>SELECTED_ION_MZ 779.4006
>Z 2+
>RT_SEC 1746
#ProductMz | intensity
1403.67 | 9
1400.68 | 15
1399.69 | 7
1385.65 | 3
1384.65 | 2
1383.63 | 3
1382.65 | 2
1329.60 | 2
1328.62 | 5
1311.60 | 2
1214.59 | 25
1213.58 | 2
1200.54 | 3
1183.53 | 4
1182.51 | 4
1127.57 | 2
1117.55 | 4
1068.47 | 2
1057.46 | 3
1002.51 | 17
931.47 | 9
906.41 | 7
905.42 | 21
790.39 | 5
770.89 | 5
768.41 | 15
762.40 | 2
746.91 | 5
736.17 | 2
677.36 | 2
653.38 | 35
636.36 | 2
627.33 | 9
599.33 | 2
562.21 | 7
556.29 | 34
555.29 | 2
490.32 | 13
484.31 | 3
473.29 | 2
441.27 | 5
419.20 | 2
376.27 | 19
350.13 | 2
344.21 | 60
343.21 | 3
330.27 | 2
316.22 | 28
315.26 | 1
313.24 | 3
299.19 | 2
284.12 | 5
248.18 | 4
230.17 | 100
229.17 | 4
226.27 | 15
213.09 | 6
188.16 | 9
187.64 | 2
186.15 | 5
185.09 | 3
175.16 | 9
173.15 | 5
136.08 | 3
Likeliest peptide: (tmt)-NPDAYDYNK(tmt)
Estimated probability: 99%
Calculated monoisotopic mass: 1556.7877 Da | Precursor error: -0.7 ppm | Explained intensity: 72% | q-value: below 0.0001 | Source protein: tRNA endonuclease ANKZF1 (ANKZF1, Q9H8Y5) | Protein's organism: Homo sapiens | Residues whose order the peaks leave open: none
Peak labels: 376.27 [y1 +K(tmt)] | 490.32 [y2 +N] | 653.38 [y3 +Y] | 768.41 [y4 +D] | 931.47 [y5 +Y] | 1002.51 [y6 +A] | 1214.59 [y8 +PD] | 344.21 [b1 +(tmt)-N] | 441.27 [b2 +P] | 556.29 [b3 +D] | 627.33 [b4 +A] | 790.39 [b5 +Y] | 905.42 [b6 +D] | 1182.51 [b8 +YN] | 473.29 [y2-NH3] | 636.36 [y3-NH3] | 316.22 [a1] | 762.40 [a5] | 770.89 [precursor-NH3 2+] | 185.09 [PD-CO internal] | 213.09 [PD internal] | 284.12 [PDA internal] | 350.13 [DAY internal] | 136.08 [immonium Y] | 230.17 [cleaved tag]

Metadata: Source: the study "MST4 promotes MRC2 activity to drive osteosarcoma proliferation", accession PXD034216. organism=Homo sapiens. Conditions of this sample: strain: SaOS-2; material: osteosarcoma cells; tmt mix: MST4 overexpression and empty vector control, three replicates each. The digestion used trypsin. Mass spectrometer: Orbitrap Fusion. Fragmentation method: HCD.